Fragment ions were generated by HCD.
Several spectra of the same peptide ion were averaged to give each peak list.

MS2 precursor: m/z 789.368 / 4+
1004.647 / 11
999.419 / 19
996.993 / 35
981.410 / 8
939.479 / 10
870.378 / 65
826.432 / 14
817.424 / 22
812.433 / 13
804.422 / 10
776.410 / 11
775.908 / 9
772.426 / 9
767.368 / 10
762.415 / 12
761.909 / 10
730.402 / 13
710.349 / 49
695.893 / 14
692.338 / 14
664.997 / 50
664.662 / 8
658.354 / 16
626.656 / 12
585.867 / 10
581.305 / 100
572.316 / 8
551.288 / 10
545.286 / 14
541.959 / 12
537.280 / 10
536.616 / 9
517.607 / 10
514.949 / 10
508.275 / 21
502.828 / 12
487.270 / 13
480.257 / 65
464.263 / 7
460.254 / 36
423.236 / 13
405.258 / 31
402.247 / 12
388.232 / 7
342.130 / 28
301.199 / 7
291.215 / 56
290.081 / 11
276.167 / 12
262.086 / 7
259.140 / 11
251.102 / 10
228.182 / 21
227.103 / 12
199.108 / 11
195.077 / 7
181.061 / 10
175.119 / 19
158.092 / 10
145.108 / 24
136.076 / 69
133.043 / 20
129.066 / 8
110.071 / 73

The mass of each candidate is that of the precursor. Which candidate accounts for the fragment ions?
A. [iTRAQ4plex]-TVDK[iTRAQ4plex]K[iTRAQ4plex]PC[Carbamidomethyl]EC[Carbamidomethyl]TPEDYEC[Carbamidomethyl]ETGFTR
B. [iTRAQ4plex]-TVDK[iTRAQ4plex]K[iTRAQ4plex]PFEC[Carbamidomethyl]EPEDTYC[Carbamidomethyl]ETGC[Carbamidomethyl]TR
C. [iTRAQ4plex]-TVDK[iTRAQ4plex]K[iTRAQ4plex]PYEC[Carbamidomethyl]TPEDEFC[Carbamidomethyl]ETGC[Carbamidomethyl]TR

Result: A, [iTRAQ4plex]-TVDK[iTRAQ4plex]K[iTRAQ4plex]PC[Carbamidomethyl]EC[Carbamidomethyl]TPEDYEC[Carbamidomethyl]ETGFTR.

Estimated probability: 99%
Fragment ions: {"Imm-C(cam)": 133.043, "Imm-Y": 136.076, "whole tag": 145.108, "y1-NH3+": 158.092, "y1+": 175.119, "internal TP": 199.108, "internal PE": 227.103, "y2-NH3+": 259.140, "internal C[Carbamidomethyl]T": 262.086, "y2+": 276.167, "internal C[Carbamidomethyl]E": 290.081, "internal PED": 342.130, "internal DK[iTRAQ4plex]": 388.232, "y3+": 423.236, "b3+": 460.254, "b8+++": 464.263, "y4+": 480.257, "b5++": 502.828, "b9+++": 517.607, "b10+++": 551.288, "y5+": 581.305, "b12+++": 626.656, "b13+++": 664.997, "y6-H2O+": 692.338, "b8++": 695.893, "y6+": 710.349, "b9++": 775.908, "b9++ iso1": 776.410, "b10-H2O++": 817.424, "b10++": 826.432, "y7+": 870.378, "b12++": 939.479, "y8-H2O+": 981.410, "b13++": 996.993, "y8+": 999.419, "b5+": 1004.647}